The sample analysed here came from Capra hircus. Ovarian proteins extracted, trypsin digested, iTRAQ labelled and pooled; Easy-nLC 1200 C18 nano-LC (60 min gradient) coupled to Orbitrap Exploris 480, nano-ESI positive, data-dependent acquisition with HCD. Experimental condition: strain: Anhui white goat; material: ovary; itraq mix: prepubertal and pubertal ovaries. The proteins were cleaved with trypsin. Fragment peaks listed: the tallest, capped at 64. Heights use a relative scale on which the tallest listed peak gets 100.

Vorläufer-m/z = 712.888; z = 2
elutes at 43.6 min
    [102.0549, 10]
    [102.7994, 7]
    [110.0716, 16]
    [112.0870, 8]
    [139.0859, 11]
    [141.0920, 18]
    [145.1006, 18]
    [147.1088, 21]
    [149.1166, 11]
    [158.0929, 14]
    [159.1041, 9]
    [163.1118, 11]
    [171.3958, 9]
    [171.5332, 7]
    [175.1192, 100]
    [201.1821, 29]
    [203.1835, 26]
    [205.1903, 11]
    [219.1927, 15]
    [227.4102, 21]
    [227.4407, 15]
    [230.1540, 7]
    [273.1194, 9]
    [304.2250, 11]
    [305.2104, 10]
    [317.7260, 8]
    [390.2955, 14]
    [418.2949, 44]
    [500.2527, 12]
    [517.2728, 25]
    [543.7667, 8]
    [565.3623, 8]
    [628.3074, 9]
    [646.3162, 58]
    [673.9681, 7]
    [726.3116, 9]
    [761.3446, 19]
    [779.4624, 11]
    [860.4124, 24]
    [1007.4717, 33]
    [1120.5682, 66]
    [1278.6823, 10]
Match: (+304.21)-LFVDENLDR (very strong)
Mods: an iTRAQ 8-plex tag on the N-terminus
Chemical formula: C56[13C]7H101N16[15N]O20
Calculated monoisotopic mass: 1423.7614 Da
Share of listed intensity explained: 48%
Bonds covered: 6 of 8
Measured neutral mass: 1423.761 Da
Peak labels:
    [102.0549, 10] [immonium E]
    [102.7994, 7] [?]
    [110.0716, 16] [?]
    [112.0870, 8] [immonium R-NH3]
    [139.0859, 11] [?]
    [141.0920, 18] [?]
    [145.1006, 18] [?]
    [147.1088, 21] [?]
    [149.1166, 11] [?]
    [158.0929, 14] [y1-NH3]
    [159.1041, 9] [?]
    [163.1118, 11] [?]
    [171.3958, 9] [?]
    [171.5332, 7] [?]
    [175.1192, 100] [y1]
    [201.1821, 29] [?]
    [203.1835, 26] [?]
    [205.1903, 11] [?]
    [219.1927, 15] [?]
    [227.4102, 21] [?]
    [227.4407, 15] [?]
    [230.1540, 7] [?]
    [273.1194, 9] [y2-NH3]
    [304.2250, 11] [?]
    [305.2104, 10] [cleaved tag]
    [317.7260, 8] [?]
    [390.2955, 14] [?]
    [418.2949, 44] [b1]
    [500.2527, 12] [?]
    [517.2728, 25] [y4]
    [543.7667, 8] [?]
    [565.3623, 8] [b2]
    [628.3074, 9] [y5-H2O]
    [646.3162, 58] [y5]
    [673.9681, 7] [?]
    [726.3116, 9] [?]
    [761.3446, 19] [y6]
    [779.4624, 11] [b4]
    [860.4124, 24] [y7]
    [1007.4717, 33] [y8]
    [1120.5682, 66] [?]
    [1278.6823, 10] [?]